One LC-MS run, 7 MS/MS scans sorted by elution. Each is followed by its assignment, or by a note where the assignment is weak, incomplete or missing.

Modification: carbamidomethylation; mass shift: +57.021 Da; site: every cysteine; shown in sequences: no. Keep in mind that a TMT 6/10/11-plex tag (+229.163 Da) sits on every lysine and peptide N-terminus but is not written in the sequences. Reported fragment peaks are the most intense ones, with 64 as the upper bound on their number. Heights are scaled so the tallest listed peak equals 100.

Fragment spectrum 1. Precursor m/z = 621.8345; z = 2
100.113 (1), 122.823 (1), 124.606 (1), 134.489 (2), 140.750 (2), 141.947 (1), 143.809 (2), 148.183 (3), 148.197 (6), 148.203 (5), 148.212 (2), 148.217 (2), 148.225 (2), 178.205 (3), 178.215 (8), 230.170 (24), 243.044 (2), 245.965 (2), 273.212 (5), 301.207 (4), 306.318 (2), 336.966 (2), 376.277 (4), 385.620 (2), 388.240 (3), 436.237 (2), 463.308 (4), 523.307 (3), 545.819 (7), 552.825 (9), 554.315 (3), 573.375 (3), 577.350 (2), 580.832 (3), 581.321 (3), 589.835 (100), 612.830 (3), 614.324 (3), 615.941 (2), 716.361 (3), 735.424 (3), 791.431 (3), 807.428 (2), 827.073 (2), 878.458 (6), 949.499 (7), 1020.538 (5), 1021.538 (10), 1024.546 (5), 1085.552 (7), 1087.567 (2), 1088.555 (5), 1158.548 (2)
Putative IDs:
#1 ASM[+15.9949]MNSK (50%)
#2 ASMM[+15.9949]NSK (40%)
Localization is not certain.
Peak annotations, assuming the first:
100.113 1 n/a
122.823 1 n/a
124.606 1 n/a
134.489 2 n/a
140.750 2 n/a
141.947 1 n/a
143.809 2 n/a
148.183 3 n/a
148.197 6 n/a
148.203 5 n/a
148.212 2 n/a
148.217 2 n/a
148.225 2 n/a
178.205 3 n/a
178.215 8 n/a
230.170 24 tag ion
243.044 2 n/a
245.965 2 n/a
273.212 5 a(1)
301.207 4 b(1)
306.318 2 n/a
336.966 2 n/a
376.277 4 y(1)
385.620 2 n/a
388.240 3 b(2)
436.237 2 n/a
463.308 4 y(2)
523.307 3 n/a
545.819 7 n/a
552.825 9 n/a
554.315 3 n/a
573.375 3 n/a
577.350 2 y(3)
580.832 3 n/a
581.321 3 n/a
589.835 100 prec-CH4SO 2+
612.830 3 prec-H2O 2+
614.324 3 n/a
615.941 2 n/a
716.361 3 b(5)-CH4SO
735.424 3 n/a
791.431 3 y(5)-CH4SO
807.428 2 n/a
827.073 2 n/a
878.458 6 y(6)-CH4SO
949.499 7 n/a
1020.538 5 n/a
1021.538 10 n/a
1024.546 5 n/a
1085.552 7 n/a
1087.567 2 n/a
1088.555 5 n/a
1158.548 2 n/a

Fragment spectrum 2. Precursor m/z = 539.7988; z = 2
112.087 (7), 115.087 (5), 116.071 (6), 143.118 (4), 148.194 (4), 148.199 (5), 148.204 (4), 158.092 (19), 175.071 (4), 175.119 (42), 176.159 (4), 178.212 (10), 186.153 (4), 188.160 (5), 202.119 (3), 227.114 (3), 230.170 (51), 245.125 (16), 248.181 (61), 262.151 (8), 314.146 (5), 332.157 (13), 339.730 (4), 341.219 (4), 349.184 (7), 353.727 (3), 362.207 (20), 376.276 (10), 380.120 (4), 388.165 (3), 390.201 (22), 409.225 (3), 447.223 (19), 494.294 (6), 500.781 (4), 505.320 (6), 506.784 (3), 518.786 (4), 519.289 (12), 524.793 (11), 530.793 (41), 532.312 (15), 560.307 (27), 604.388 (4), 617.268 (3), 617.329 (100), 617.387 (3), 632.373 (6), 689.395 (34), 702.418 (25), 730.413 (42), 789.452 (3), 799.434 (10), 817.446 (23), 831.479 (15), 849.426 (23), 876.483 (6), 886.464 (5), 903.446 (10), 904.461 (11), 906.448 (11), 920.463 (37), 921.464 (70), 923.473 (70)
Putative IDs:
#1 CGLGISSR (99%)
Peak annotations:
112.087 7 imm R-NH3
115.087 5 n/a
116.071 6 n/a
143.118 4 n/a
148.194 4 n/a
148.199 5 n/a
148.204 4 n/a
158.092 19 y(1)-NH3
175.071 4 int SS
175.119 42 y(1)
176.159 4 n/a
178.212 10 n/a
186.153 4 n/a
188.160 5 n/a
202.119 3 n/a
227.114 3 n/a
230.170 51 tag ion
245.125 16 y(2)-NH3
248.181 61 n/a
262.151 8 y(2)
314.146 5 n/a
332.157 13 y(3)-NH3
339.730 4 n/a
341.219 4 int GLGI
349.184 7 y(3)
353.727 3 n/a
362.207 20 a(1)
376.276 10 n/a
380.120 4 n/a
388.165 3 n/a
390.201 22 b(1)
409.225 3 n/a
447.223 19 b(2)
494.294 6 n/a
500.781 4 n/a
505.320 6 n/a
506.784 3 n/a
518.786 4 n/a
519.289 12 y(5)
524.793 11 n/a
530.793 41 prec-H2O 2+
532.312 15 a(3)
560.307 27 b(3)
604.388 4 n/a
617.268 3 n/a
617.329 100 b(4)
617.387 3 n/a
632.373 6 y(6)
689.395 34 y(7)
702.418 25 a(5)
730.413 42 b(5)
789.452 3 a(6)
799.434 10 b(6)-H2O
817.446 23 b(6)
831.479 15 n/a
849.426 23 n/a
876.483 6 n/a
886.464 5 b(7)-H2O
903.446 10 n/a
904.461 11 n/a
906.448 11 n/a
920.463 37 n/a
921.464 70 n/a
923.473 70 n/a

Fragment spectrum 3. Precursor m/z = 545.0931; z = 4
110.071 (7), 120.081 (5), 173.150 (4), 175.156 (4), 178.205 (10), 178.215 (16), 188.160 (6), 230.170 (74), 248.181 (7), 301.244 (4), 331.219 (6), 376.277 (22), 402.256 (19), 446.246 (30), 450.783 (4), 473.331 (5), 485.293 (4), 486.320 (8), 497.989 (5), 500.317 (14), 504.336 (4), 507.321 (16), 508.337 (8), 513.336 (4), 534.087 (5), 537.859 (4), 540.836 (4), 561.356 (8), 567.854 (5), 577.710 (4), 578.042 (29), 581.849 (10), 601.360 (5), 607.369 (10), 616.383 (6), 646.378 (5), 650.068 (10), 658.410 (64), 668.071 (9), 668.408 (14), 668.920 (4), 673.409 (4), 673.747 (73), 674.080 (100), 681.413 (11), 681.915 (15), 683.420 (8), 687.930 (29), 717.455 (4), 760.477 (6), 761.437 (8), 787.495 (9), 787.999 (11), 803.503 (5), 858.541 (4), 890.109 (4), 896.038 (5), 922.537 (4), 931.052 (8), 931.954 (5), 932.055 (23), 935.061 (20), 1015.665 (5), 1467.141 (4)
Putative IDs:
#1 TDKPVYKPGQK (99%)
Peak annotations:
110.071 7 n/a
120.081 5 n/a
173.150 4 n/a
175.156 4 n/a
178.205 10 n/a
178.215 16 n/a
188.160 6 n/a
230.170 74 tag ion
248.181 7 n/a
301.244 4 n/a
331.219 6 b(1)
376.277 22 y(1)
402.256 19 b(3) 2+
446.246 30 b(2)
450.783 4 b(4) 2+
473.331 5 n/a
485.293 4 n/a
486.320 8 n/a
497.989 5 n/a
500.317 14 b(5) 2+
504.336 4 y(2)
507.321 16 b(7) 3+
508.337 8 y(5) 2+
513.336 4 n/a
534.087 5 n/a
537.859 4 n/a
540.836 4 prec-NH3 4+
561.356 8 y(3)
567.854 5 n/a
577.710 4 n/a
578.042 29 y(9) 3+
581.849 10 b(6) 2+
601.360 5 b(10) 3+
607.369 10 n/a
616.383 6 y(10) 3+
646.378 5 n/a
650.068 10 n/a
658.410 64 y(4)
668.071 9 n/a
668.408 14 n/a
668.920 4 n/a
673.409 4 n/a
673.747 73 n/a
674.080 100 n/a
681.413 11 n/a
681.915 15 n/a
683.420 8 n/a
687.930 29 y(8) 2+
717.455 4 int KPVY
760.477 6 b(7) 2+
761.437 8 n/a
787.495 9 n/a
787.999 11 n/a
803.503 5 b(3)
858.541 4 n/a
890.109 4 n/a
896.038 5 n/a
922.537 4 n/a
931.052 8 n/a
931.954 5 n/a
932.055 23 n/a
935.061 20 n/a
1015.665 5 y(5)
1467.141 4 n/a

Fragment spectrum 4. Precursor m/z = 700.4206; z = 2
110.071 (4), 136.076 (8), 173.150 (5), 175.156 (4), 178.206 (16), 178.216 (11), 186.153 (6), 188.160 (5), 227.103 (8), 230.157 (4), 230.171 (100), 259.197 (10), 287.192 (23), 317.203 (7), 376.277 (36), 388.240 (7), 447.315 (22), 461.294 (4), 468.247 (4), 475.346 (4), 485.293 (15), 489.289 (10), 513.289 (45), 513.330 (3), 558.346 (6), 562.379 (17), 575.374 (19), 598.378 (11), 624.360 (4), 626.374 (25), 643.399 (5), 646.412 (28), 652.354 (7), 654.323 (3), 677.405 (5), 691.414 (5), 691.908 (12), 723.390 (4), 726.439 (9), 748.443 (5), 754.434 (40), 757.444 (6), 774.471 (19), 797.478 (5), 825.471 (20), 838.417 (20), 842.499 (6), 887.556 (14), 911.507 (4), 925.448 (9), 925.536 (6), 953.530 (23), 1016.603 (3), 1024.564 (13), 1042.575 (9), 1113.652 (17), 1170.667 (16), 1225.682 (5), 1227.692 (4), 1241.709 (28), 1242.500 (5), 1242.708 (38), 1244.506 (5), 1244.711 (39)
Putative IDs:
#1 GPELQAQAK (99%)
Peak annotations:
110.071 4 n/a
136.076 8 n/a
173.150 5 n/a
175.156 4 n/a
178.206 16 n/a
178.216 11 n/a
186.153 6 n/a
188.160 5 n/a
227.103 8 int PE
230.157 4 n/a
230.171 100 tag ion
259.197 10 a(1)
287.192 23 b(1)
317.203 7 n/a
376.277 36 y(1)
388.240 7 n/a
447.315 22 y(2)
461.294 4 n/a
468.247 4 int PELQ
475.346 4 n/a
485.293 15 a(3)
489.289 10 n/a
513.289 45 b(3)
513.330 3 n/a
558.346 6 y(3)-NH3
562.379 17 n/a
575.374 19 y(3)
598.378 11 a(4)
624.360 4 n/a
626.374 25 b(4)
643.399 5 n/a
646.412 28 y(4)
652.354 7 n/a
654.323 3 n/a
677.405 5 n/a
691.414 5 prec-H2O 2+
691.908 12 prec-NH3 2+
723.390 4 n/a
726.439 9 a(5)
748.443 5 n/a
754.434 40 b(5)
757.444 6 y(5)-NH3
774.471 19 y(5)
797.478 5 a(6)
825.471 20 b(6)
838.417 20 n/a
842.499 6 n/a
887.556 14 y(6)
911.507 4 n/a
925.448 9 n/a
925.536 6 a(7)
953.530 23 b(7)
1016.603 3 y(7)
1024.564 13 b(8)
1042.575 9 n/a
1113.652 17 y(8)
1170.667 16 n/a
1225.682 5 n/a
1227.692 4 n/a
1241.709 28 n/a
1242.500 5 n/a
1242.708 38 n/a
1244.506 5 n/a
1244.711 39 n/a

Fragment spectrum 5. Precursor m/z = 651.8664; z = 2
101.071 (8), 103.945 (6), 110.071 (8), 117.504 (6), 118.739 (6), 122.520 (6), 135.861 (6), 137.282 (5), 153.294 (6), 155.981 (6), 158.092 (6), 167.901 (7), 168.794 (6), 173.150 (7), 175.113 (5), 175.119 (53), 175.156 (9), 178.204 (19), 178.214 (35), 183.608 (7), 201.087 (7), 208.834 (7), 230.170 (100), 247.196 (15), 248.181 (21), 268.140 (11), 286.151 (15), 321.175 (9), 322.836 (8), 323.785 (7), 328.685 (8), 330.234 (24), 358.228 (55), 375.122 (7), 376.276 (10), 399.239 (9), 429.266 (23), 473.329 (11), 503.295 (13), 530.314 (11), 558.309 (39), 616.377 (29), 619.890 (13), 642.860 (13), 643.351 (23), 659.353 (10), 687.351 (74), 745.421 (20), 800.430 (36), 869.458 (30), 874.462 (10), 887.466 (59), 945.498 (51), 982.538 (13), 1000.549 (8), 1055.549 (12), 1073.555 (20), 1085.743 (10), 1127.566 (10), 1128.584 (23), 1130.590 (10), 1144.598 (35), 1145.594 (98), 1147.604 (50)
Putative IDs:
#1 QAEELSLQR (99%)
Peak annotations:
101.071 8 imm Q
103.945 6 n/a
110.071 8 n/a
117.504 6 n/a
118.739 6 n/a
122.520 6 n/a
135.861 6 n/a
137.282 5 n/a
153.294 6 n/a
155.981 6 n/a
158.092 6 y(1)-NH3
167.901 7 n/a
168.794 6 n/a
173.150 7 n/a
175.113 5 n/a
175.119 53 y(1)
175.156 9 n/a
178.204 19 n/a
178.214 35 n/a
183.608 7 n/a
201.087 7 int AE
208.834 7 n/a
230.170 100 tag ion
247.196 15 n/a
248.181 21 n/a
268.140 11 n/a
286.151 15 y(2)-NH3
321.175 9 n/a
322.836 8 n/a
323.785 7 n/a
328.685 8 n/a
330.234 24 a(1)
358.228 55 b(1)
375.122 7 n/a
376.276 10 n/a
399.239 9 y(3)-NH3
429.266 23 b(2)
473.329 11 n/a
503.295 13 y(4)
530.314 11 a(3)
558.309 39 b(3)
616.377 29 y(5)
619.890 13 n/a
642.860 13 prec-H2O 2+
643.351 23 prec-NH3 2+
659.353 10 a(4)
687.351 74 b(4)
745.421 20 y(6)
800.430 36 b(5)
869.458 30 b(6)-H2O
874.462 10 y(7)
887.466 59 b(6)
945.498 51 y(8)
982.538 13 b(7)-H2O
1000.549 8 b(7)
1055.549 12 n/a
1073.555 20 n/a
1085.743 10 n/a
1127.566 10 n/a
1128.584 23 n/a
1130.590 10 n/a
1144.598 35 n/a
1145.594 98 n/a
1147.604 50 n/a

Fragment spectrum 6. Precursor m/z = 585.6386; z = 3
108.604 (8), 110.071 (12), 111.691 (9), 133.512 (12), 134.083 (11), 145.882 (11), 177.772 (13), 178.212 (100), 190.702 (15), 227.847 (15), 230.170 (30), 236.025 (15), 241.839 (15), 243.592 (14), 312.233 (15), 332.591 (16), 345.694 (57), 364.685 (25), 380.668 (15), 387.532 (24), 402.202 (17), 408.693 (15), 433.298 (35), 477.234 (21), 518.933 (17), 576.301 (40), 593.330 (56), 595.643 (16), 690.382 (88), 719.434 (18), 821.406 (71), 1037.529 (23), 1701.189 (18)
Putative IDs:
#1 SCVSTGPFPCGK (99%)
Peak annotations:
108.604 8 n/a
110.071 12 n/a
111.691 9 n/a
133.512 12 n/a
134.083 11 n/a
145.882 11 n/a
177.772 13 n/a
178.212 100 n/a
190.702 15 n/a
227.847 15 n/a
230.170 30 tag ion
236.025 15 n/a
241.839 15 n/a
243.592 14 n/a
312.233 15 n/a
332.591 16 n/a
345.694 57 y(4) 2+
364.685 25 n/a
380.668 15 n/a
387.532 24 n/a
402.202 17 n/a
408.693 15 n/a
433.298 35 y(2)
477.234 21 b(2)
518.933 17 n/a
576.301 40 b(3)
593.330 56 y(3)
595.643 16 n/a
690.382 88 y(4)
719.434 18 n/a
821.406 71 b(6)
1037.529 23 n/a
1701.189 18 n/a

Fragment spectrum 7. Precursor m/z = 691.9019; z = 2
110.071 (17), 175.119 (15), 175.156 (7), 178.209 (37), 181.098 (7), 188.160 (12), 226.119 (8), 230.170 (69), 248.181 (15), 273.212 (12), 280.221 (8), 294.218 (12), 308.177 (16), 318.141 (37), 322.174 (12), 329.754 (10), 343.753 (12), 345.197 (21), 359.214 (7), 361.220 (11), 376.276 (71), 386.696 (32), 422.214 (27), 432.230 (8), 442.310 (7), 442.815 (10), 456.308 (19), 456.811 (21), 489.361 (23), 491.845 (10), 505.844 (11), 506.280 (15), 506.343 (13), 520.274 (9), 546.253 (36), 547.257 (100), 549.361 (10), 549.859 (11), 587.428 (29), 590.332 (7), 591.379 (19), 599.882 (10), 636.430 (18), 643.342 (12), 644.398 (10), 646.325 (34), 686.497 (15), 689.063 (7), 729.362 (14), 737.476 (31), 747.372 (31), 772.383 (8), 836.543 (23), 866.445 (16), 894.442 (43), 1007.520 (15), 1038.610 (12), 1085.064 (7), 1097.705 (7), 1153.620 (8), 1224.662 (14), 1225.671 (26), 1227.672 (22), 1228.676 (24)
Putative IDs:
#1 DSDVTFIK (99%)
Peak annotations:
110.071 17 n/a
175.119 15 n/a
175.156 7 n/a
178.209 37 n/a
181.098 7 n/a
188.160 12 n/a
226.119 8 n/a
230.170 69 tag ion
248.181 15 n/a
273.212 12 n/a
280.221 8 n/a
294.218 12 n/a
308.177 16 n/a
318.141 37 n/a
322.174 12 n/a
329.754 10 n/a
343.753 12 n/a
345.197 21 b(1)
359.214 7 n/a
361.220 11 n/a
376.276 71 y(1)
386.696 32 n/a
422.214 27 n/a
432.230 8 b(2)
442.310 7 n/a
442.815 10 n/a
456.308 19 n/a
456.811 21 n/a
489.361 23 y(2)
491.845 10 n/a
505.844 11 n/a
506.280 15 n/a
506.343 13 n/a
520.274 9 n/a
546.253 36 n/a
547.257 100 b(3)
549.361 10 n/a
549.859 11 n/a
587.428 29 n/a
590.332 7 n/a
591.379 19 n/a
599.882 10 n/a
636.430 18 y(3)
643.342 12 n/a
644.398 10 n/a
646.325 34 b(4)
686.497 15 n/a
689.063 7 n/a
729.362 14 b(5)-H2O
737.476 31 y(4)
747.372 31 b(5)
772.383 8 n/a
836.543 23 y(5)
866.445 16 a(6)
894.442 43 b(6)
1007.520 15 b(7)
1038.610 12 y(7)
1085.064 7 n/a
1097.705 7 n/a
1153.620 8 n/a
1224.662 14 n/a
1225.671 26 n/a
1227.672 22 n/a
1228.676 24 n/a

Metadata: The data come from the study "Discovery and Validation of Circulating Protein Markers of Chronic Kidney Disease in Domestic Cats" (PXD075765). Species of origin: Felis catus. Peptides were produced with trypsin as the protease. The experiment used Orbitrap Fusion Lumos as its mass spectrometer.